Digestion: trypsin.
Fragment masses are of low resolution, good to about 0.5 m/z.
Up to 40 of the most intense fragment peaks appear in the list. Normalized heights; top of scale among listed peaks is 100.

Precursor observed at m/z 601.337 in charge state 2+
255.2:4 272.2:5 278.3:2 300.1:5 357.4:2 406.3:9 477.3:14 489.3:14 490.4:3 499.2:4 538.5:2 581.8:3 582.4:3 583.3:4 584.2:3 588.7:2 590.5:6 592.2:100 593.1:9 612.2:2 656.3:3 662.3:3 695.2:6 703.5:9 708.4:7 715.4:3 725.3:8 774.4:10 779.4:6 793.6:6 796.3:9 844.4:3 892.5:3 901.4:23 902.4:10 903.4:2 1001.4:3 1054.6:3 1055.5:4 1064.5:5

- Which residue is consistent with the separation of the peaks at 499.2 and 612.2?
  Subtraction gives 113.0, which matches the residue mass of leucine or isoleucine (L/I) (113.1).

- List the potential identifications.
    AENLALLAQMK [high]

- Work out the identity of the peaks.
  278.3 y2 +MK
406.3 y3 +Q
477.3 y4 +A
703.5 y6 +LL
774.4 y7 +A
499.2 b5
612.2 b6 +L
725.3 b7 +L
796.3 b8 +A
1055.5 b10 +QM
708.4 b7-NH3
779.4 b8-NH3
592.2 precursor-H2O++

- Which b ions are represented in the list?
  b5, b6, b7, b8 and b10.

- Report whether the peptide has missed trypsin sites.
  No, none.

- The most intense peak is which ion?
  Ion: precursor-H2O++. m/z: 592.2. Corresponds to the whole peptide after loss of water.

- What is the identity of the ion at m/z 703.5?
  m/z 703.5 is identified as y6, representing the last 6 residues (LLAQMK), charge 1+.